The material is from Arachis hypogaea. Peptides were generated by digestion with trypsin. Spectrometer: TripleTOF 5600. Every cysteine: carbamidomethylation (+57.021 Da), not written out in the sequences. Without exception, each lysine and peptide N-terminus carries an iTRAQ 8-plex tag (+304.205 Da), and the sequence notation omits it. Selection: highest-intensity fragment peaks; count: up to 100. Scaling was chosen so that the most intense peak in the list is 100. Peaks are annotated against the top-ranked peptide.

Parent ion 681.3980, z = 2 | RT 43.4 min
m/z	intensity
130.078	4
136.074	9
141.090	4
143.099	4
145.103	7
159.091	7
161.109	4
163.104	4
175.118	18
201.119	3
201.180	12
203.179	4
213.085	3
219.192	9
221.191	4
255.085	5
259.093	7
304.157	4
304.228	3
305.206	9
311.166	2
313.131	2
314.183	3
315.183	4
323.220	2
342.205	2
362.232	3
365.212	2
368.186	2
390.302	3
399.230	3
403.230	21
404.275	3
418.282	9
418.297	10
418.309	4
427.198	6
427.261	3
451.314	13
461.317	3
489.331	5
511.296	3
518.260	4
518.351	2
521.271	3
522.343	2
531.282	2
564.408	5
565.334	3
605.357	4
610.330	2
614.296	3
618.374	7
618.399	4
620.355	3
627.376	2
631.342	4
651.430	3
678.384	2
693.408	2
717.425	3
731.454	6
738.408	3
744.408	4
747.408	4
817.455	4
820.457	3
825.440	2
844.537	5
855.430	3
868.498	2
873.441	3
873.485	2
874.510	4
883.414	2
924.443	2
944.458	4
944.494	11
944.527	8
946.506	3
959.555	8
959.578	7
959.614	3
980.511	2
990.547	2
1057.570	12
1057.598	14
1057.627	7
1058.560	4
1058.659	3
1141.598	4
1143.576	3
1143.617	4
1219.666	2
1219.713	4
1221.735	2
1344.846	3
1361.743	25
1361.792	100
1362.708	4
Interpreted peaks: 175.118 (y1), 304.157 (y2), 390.302 (a1), 403.230 (y3), 418.297 (b1), 489.331 (b2), 518.260 (y4), 618.374 (b3), 631.342 (y5), 731.454 (b4), 844.537 (b5), 944.494 (y8), 959.578 (b6), 1058.659 (b7), 1361.792 (precursor)
ID: LAELLDVER, 99%
Mods: only the fixed ones; Explained intensity: 35%; Bonds covered: 8 of 8; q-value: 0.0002; Taxon: Arachis hypogaea